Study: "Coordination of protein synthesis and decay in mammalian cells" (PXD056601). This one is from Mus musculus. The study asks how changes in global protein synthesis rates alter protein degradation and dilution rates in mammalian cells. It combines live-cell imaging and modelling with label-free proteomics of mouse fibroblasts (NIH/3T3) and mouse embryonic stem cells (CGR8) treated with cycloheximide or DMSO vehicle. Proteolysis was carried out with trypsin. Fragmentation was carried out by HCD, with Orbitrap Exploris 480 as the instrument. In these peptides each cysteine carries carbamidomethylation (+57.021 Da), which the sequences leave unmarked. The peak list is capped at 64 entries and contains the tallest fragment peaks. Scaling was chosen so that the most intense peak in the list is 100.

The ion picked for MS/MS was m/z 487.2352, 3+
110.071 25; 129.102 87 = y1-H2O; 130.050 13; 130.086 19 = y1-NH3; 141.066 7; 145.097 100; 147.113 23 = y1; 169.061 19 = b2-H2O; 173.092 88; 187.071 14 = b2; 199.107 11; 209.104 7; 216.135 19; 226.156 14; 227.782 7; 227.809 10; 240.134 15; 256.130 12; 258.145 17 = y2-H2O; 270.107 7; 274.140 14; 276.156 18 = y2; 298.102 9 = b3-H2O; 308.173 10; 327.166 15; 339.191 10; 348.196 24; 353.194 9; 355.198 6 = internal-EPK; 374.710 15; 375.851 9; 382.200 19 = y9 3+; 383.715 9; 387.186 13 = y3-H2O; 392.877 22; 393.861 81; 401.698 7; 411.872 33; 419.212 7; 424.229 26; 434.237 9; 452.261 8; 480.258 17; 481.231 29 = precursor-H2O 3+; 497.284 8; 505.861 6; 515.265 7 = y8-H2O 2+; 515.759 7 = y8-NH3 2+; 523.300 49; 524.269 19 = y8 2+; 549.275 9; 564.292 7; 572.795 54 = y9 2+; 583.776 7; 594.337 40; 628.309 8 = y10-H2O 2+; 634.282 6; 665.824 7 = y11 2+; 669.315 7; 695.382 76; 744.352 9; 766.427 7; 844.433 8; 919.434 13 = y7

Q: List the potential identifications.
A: EGEPKEQEKEEK
Probability: 0.99